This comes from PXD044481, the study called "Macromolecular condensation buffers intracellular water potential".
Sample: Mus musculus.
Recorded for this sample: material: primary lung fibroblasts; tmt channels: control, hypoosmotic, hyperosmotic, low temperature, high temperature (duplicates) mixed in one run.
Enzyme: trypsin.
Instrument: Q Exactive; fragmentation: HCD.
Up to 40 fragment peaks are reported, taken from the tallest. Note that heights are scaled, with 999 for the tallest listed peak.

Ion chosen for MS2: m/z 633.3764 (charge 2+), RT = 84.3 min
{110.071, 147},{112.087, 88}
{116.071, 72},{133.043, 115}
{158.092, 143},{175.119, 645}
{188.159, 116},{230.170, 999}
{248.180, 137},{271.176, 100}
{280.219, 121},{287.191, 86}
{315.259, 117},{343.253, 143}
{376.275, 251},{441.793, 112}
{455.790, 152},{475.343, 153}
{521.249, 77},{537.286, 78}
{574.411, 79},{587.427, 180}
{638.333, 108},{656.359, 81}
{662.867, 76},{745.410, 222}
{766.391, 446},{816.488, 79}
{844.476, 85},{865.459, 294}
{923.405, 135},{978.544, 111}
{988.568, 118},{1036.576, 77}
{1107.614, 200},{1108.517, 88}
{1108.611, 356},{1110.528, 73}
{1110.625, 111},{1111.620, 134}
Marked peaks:
112.087: immonium R-NH3
158.092: y1-NH3
175.119: y1
230.170: tag ion
271.176: y2-NH3
287.191: b1
537.286: b3
638.333: b4
766.391: b5
816.488: y7
865.459: b6
978.544: b7
ID: (tmt)-GYSTQVLLR
ID confidence: very high, 99%
Could also be: none
Formula: C54[13C]4H97N14[15N]O16; Calculated mass: 1264.7342 Da; Share of listed intensity explained: 46%; Cleavages seen: 8 of 8; Observed mass: 1264.738 Da